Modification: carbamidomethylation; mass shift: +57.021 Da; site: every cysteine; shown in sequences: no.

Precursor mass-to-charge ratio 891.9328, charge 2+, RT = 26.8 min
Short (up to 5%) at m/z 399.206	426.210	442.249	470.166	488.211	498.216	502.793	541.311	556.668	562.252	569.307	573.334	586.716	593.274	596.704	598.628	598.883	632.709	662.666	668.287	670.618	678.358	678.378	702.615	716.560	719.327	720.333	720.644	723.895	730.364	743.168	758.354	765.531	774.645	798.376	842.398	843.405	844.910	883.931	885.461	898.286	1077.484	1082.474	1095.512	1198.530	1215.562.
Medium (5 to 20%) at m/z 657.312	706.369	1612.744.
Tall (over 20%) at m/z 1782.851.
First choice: VAPAMVHGGPFPSTSDGR
P(correct): 90%
Formula: C77H119N23O24S
Explained intensity: 72%
Protein match: 2,5-dioxovalerate dehydrogenase (CCNA_02881, A0A0H3CBS0)
Protein positions: 462-479
Species: Caulobacter vibrioides
Precursor neutral mass: 1781.851 Da
Order taken from the database: A4-M5, G8-F11, P12-R18
Fragment matches:
399.21	internal-PAMV
541.31	a6
569.31	b6
657.31	y13++
706.37	b7
719.33	y7
758.35	y15++
798.38	y16-NH3++
842.40	y17++
1077.48	y11
1612.74	y16
1782.85	precursor

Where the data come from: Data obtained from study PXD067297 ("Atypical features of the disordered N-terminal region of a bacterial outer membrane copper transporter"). In terms of species, the sample is from Caulobacter vibrioides NA1000. The protease used was trypsin. What were the spectra measured on? timsTOF Pro.